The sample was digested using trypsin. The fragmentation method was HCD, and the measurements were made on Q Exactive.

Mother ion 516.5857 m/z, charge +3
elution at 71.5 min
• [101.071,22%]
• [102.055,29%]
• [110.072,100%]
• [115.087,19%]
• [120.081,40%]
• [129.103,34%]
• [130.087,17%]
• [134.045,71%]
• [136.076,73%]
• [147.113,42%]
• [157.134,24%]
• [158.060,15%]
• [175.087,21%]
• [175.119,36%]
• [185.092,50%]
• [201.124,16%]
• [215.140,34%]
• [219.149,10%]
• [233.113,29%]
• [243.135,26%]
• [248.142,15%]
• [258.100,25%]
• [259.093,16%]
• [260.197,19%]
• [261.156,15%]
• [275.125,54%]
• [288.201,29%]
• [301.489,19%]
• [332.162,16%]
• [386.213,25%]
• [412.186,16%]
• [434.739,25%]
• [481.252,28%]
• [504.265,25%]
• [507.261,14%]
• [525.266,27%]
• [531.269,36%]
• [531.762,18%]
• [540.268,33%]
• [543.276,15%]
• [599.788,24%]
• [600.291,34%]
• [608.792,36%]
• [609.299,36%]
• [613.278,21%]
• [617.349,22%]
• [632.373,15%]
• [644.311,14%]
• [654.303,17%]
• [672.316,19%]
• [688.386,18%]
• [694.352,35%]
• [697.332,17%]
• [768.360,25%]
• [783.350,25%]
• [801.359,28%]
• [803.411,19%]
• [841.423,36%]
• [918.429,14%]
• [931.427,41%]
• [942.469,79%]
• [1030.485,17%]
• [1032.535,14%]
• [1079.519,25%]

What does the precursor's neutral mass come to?
The m/z less the proton mass (1.00728), all multiplied by 3, is 1546.735 Da.

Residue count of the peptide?
Residues: 13.

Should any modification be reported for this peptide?
No.

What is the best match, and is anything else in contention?
IEQFVYASPHDNK
Conf.: 99%

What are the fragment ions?
101.07 [Imm-Q], 102.06 [Imm-E], 110.07 [Imm-H], 120.08 [Imm-F], 129.10 [y1-H2O], 130.09 [y1-NH3], 136.08 [Imm-Y], 147.11 [y1], 215.14 [a2], 243.14 [b2], 261.16 [y2], 600.29 [b5-NH3], 644.31 [b11 2+], 697.33 [y6], 768.36 [y7], 931.43 [y8], 1030.49 [y9]

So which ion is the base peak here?
m/z 110.072 represents Imm-H, namely the immonium ion of histidine.

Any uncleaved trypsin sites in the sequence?
No, none.

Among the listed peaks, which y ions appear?
y1, y2, y6, y7, y8 and y9.

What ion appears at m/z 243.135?
m/z 243.135 is b2: the first 2 residues (IE), charge 1+.